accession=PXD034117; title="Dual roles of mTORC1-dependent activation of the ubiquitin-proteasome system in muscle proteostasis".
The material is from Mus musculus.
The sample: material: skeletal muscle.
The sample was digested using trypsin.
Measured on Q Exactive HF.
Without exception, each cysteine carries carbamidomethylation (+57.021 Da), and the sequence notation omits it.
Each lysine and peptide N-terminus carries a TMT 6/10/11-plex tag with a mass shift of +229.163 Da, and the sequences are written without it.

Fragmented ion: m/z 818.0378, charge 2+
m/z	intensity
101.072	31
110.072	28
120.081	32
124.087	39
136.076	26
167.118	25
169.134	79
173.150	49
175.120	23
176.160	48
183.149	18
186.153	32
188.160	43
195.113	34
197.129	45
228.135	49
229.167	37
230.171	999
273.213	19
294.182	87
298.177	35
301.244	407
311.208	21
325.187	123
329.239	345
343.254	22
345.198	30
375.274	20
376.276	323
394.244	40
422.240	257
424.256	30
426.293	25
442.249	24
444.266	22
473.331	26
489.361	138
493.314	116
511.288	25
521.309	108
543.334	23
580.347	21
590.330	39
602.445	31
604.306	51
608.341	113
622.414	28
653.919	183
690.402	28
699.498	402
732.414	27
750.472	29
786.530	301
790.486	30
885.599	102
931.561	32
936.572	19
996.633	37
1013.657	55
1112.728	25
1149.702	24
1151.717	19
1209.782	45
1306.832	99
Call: VPPVQVSPLIK - secure, 99%
PTMs: only the fixed ones
Theoretical neutral mass: 1634.0537 Da
Precursor error: +4.5 ppm
Explained intensity: 82%
Bond coverage: 10 of 10
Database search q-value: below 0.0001
Protein: ATP synthase F(0) complex subunit e, mitochondrial (Atp5me, Q06185)
Protein positions: 2-12
Protein's organism: Mus musculus
Observed mass: 1634.061 Da
Marked peaks: immonium Q = 101.072, internal PP-CO = 167.118, internal PV-CO = 169.134, internal PP = 195.113, internal PV = 197.129, internal VQ = 228.135, tag ion = 230.171, internal PPV = 294.182, internal SPL = 298.177, a1 = 301.244, internal PVQ = 325.187, b1 = 329.239, y1 = 376.276, internal PPVQ = 422.240, internal PVQV = 424.256, b2 = 426.293, y2 = 489.361, internal PVQVS = 511.288, internal PPVQV = 521.309, y3 = 602.445, internal PPVQVS = 608.341, b4 = 622.414, y10²⁺ = 653.919, y4 = 699.498, b5 = 750.472, y5 = 786.530, y6 = 885.599, b7 = 936.572, y7-NH3 = 996.633, y7 = 1013.657, y8 = 1112.728, y9 = 1209.782, y10 = 1306.832